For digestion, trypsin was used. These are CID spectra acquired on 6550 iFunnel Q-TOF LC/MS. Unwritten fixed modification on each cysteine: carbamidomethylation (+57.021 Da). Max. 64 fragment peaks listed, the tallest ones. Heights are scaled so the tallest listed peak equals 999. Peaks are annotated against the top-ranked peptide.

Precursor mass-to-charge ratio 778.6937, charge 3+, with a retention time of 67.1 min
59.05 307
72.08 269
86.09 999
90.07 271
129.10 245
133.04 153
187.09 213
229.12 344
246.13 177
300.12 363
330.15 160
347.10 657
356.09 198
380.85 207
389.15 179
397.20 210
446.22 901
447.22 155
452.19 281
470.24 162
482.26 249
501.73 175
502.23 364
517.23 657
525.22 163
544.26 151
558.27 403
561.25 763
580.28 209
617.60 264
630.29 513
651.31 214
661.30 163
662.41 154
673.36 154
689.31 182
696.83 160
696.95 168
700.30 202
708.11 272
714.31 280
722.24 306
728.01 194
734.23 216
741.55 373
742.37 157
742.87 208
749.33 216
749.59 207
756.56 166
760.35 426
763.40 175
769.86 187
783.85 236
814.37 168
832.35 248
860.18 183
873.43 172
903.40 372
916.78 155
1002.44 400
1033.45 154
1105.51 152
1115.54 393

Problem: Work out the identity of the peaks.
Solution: y4 (446.22); y5 +D (561.25); y6 +Q (689.31); y7 +A (760.35); y8 +L (873.43); y9 +C (1033.45); y9(2+) (517.23); b3 +LCD (389.15); b5 +QI (630.29); b7 +SD (832.35); b8 +A (903.40); b9 +V (1002.44); b10 +L (1115.54); y1-H2O (129.10); b6-NH3 (700.30); a2 (246.13); internal PDS (300.12); imm(V) (72.08); imm(L/I) (86.09)

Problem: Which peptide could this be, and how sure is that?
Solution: LCDQISDAVLDACLAQDPDSK
Assignment confidence: secure, 98%